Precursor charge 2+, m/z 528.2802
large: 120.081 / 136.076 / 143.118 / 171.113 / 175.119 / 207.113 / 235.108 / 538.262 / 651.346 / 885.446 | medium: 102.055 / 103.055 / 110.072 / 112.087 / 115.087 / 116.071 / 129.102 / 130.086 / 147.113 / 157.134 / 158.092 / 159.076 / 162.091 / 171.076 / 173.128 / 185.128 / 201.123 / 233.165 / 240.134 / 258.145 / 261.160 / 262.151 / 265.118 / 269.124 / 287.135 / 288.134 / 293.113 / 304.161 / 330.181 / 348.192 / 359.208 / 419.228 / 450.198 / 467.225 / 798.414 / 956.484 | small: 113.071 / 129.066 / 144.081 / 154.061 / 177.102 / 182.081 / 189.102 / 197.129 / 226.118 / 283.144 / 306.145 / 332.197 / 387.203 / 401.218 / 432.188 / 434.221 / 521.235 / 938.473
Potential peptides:
* VASFLAYER (0.99)
Modifications: none
Elemental formula: C49H74N12O14
Explained intensity: 85%
Cleavages seen: 8 of 8
Protein: Innexin (Bma-inx-12, A0A4E9FVW7)
Order taken from the database: none
Identified fragments: y1 175.119, y2 304.161, y3 467.225, y4 538.262, y5 651.346, y6 798.414, y7 885.446, y8 956.484, b2 171.113, b3 258.145, y1-NH3 158.092, y2-NH3 287.135, y3-NH3 450.198, y4-NH3 521.235, y7-H2O²⁺ 434.221, y8-H2O 938.473, b3-H2O 240.134, b4-H2O 387.203, a2 143.118, int(LA-CO) 157.134, int(AS) 159.076, int(LA) 185.128, int(SF-CO) 207.113, int(FL-CO) 233.165, int(SF) 235.108, int(FL) 261.160, int(YE-CO) 265.118, int(ASF-H2O) 288.134, int(YE) 293.113, int(ASF) 306.145, int(SFL-H2O) 330.181, int(FLA) 332.197, int(SFL) 348.192, int(ASFL) 419.228, immonium E 102.055, immonium R-NH3 112.087, immonium F 120.081, immonium Y 136.076

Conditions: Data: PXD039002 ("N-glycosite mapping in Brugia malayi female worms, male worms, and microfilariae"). The sample was sourced from Brugia malayi. The sample: material: microfilariae; time: microfilariae; treatment: PNGase F deglycosylation in 18O water; extract: total tryptic peptides (no enrichment). The protease here was trypsin. Acquired on Q Exactive with HCD.